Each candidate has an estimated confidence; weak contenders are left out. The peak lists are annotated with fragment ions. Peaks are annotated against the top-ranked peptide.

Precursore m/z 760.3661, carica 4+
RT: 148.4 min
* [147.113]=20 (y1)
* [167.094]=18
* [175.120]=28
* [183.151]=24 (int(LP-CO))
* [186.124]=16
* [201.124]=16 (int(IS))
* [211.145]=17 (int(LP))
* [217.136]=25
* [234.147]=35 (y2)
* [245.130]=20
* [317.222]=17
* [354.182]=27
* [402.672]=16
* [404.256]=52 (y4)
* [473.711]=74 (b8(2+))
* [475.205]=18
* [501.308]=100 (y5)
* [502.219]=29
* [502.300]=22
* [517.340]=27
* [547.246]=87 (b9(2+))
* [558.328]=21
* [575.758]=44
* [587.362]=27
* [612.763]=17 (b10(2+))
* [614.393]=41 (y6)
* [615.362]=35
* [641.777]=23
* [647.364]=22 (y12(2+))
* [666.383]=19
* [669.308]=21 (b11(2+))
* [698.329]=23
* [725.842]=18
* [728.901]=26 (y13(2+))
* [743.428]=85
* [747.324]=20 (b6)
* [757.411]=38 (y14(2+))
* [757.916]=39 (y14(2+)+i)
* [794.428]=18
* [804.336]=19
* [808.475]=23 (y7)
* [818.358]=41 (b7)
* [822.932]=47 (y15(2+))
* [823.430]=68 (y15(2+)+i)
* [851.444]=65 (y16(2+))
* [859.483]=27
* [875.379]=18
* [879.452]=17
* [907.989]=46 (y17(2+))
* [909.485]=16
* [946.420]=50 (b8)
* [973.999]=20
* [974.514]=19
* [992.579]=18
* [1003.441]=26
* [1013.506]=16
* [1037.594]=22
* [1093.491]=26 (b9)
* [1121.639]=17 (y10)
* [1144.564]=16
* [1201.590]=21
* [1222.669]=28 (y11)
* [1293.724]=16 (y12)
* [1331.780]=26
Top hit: EHHDDLAQFMLGMGYATEALH[+57.0215]LPGISK [0.90]
Mods: carbamidomethylation on H21 | Formula: C134H204N36O41S2 | Monoisotopic mass: 3037.4426 Da | Error: -2.4 ppm | Share of listed intensity explained: 56% | Bonds covered: 18 of 26 | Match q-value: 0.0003 | Measured neutral mass: 3037.435 Da | Order taken from the database: E1-L6, E18-L20, G24-I25

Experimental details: The sample was obtained from Arabidopsis thaliana. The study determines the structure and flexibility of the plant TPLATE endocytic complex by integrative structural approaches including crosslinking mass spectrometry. Protein cleavage by trypsin.